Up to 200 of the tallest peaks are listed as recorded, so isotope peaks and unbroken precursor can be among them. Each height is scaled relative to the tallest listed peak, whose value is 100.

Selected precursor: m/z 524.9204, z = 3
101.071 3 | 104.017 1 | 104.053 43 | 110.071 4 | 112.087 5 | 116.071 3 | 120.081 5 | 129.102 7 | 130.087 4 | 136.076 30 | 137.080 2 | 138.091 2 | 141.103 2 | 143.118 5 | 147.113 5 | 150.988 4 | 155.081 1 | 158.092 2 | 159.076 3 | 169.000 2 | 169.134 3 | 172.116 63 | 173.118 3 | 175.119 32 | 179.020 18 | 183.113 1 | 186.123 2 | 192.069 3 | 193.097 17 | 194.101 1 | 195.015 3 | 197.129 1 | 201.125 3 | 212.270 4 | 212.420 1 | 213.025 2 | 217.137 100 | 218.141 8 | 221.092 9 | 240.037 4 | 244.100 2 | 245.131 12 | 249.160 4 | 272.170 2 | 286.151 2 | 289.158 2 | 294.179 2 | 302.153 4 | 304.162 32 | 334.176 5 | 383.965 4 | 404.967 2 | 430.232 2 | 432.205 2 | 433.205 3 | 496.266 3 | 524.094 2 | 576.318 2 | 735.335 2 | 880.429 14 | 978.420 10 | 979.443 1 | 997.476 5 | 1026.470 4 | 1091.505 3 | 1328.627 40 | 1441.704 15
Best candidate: MLGYIDQYREER 99%
Molecular formula: C68H105N19O22S
Error: -0.5 ppm
Bond coverage: 7 of 11
Organism: Bacillus subtilis
Neutral mass: 1571.739 Da
Residues whose order the peaks leave open: Y4-D6, Q7-R9
Assignments:
y1+ 175.119
y2+ 304.162
y3+ 433.205
y6+ 880.429
y10+ 1328.627
y11+ 1441.704
b2+ 245.131
b3+ 302.153
y1-NH3+ 158.092
y2-H2O+ 286.151
y6-NH3++ 432.205
y7-NH3+ 978.420
y8-NH3+ 1091.505
a2+ 217.137
GY-CO internal 193.097
GY internal 221.092
LGY internal 334.176
imm. Q 101.071
imm. M 104.053
imm. R-NH3 112.087
imm. Y 136.076
imm. Y M+1 137.080
GY-CO internal M+1 194.101
a2+ M+1 218.141

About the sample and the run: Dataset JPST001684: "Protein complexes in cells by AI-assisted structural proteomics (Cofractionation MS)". The specimen is from Bacillus subtilis subsp. subtilis str. 168. Conditions of this sample: strain: 168. Proteolysis was carried out with trypsin. Mass spectrometer: Q Exactive.